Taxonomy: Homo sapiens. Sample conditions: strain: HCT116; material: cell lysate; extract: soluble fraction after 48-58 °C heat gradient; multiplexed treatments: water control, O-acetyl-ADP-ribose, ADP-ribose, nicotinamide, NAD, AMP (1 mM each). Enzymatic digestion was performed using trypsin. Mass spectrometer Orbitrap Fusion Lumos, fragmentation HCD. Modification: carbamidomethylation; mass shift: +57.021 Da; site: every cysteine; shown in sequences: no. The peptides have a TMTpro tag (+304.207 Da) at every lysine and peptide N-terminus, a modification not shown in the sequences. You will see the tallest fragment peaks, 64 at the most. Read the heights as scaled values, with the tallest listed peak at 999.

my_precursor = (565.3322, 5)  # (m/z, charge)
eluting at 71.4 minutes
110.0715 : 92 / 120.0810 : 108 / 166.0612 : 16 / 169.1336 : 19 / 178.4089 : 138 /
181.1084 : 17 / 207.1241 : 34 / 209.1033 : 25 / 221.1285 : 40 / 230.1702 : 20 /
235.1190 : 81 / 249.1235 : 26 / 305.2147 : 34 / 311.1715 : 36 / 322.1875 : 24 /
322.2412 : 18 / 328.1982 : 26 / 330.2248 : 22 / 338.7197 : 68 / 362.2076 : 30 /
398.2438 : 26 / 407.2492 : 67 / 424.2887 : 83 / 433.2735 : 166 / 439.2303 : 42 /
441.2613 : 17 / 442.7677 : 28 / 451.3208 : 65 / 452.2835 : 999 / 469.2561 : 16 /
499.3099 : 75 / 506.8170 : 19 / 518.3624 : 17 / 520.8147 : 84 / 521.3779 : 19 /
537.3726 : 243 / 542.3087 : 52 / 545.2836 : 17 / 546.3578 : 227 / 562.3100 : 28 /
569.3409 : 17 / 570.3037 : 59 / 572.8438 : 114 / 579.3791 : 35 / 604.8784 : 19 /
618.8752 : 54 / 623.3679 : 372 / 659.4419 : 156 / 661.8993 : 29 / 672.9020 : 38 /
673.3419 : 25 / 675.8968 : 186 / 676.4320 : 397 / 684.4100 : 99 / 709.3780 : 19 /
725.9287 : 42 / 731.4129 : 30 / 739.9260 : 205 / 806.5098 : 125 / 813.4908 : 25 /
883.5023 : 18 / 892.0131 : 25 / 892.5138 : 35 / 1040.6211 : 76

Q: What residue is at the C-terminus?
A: K, lysine.

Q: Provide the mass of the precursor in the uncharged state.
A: It is 2821.625 Da, since (m/z − 1.00728) × 5 gives that value.

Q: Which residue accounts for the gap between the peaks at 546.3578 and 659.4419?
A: The gap is 113.0841, which matches leucine or isoleucine (L/I), residue mass 113.0841.

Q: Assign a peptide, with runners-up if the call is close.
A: {"QLLFPHPVNQVTFLAHPQK": "99%"}

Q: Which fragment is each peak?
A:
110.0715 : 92 immonium H / 120.0810 : 108 immonium F / 166.0612 : 16 unknown / 169.1336 : 19 unknown / 178.4089 : 138 unknown /
181.1084 : 17 int(AH-CO) / 207.1241 : 34 int(PH-CO) / 209.1033 : 25 int(AH) / 221.1285 : 40 int(TF-CO) / 230.1702 : 20 unknown /
235.1190 : 81 int(PH) / 249.1235 : 26 int(TF) / 305.2147 : 34 intact tag / 311.1715 : 36 int(PVN) / 322.1875 : 24 int(LAH) /
322.2412 : 18 unknown / 328.1982 : 26 unknown / 330.2248 : 22 unknown / 338.7197 : 68 y3^2+ / 362.2076 : 30 int(TFL) /
398.2438 : 26 unknown / 407.2492 : 67 y4^2+ / 424.2887 : 83 unknown / 433.2735 : 166 b1 / 439.2303 : 42 int(PVNQ) /
441.2613 : 17 unknown / 442.7677 : 28 y5^2+ / 451.3208 : 65 y1 / 452.2835 : 999 unknown / 469.2561 : 16 int(FLAH) /
499.3099 : 75 y6^2+ / 506.8170 : 19 unknown / 518.3624 : 17 a2 / 520.8147 : 84 b6^2+ / 521.3779 : 19 unknown /
537.3726 : 243 unknown / 542.3087 : 52 unknown / 545.2836 : 17 int(PHPVN) / 546.3578 : 227 b2 / 562.3100 : 28 unknown /
569.3409 : 17 b7^2+ / 570.3037 : 59 unknown / 572.8438 : 114 y7^2+ / 579.3791 : 35 y2 / 604.8784 : 19 unknown /
618.8752 : 54 b8^2+ / 623.3679 : 372 y8^2+ / 659.4419 : 156 b3 / 661.8993 : 29 unknown / 672.9020 : 38 y9^2+ /
673.3419 : 25 int(PHPVNQ) / 675.8968 : 186 b9^2+ / 676.4320 : 397 y3 / 684.4100 : 99 unknown / 709.3780 : 19 unknown /
725.9287 : 42 unknown / 731.4129 : 30 b10-NH3^2+ / 739.9260 : 205 b10^2+ / 806.5098 : 125 b4 / 813.4908 : 25 y4 /
883.5023 : 18 y13-NH3^2+ / 892.0131 : 25 y13^2+ / 892.5138 : 35 y13^2+ 13C / 1040.6211 : 76 b6

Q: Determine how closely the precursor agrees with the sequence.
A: A theoretical m/z of 565.3323 puts the error at -0.2 ppm.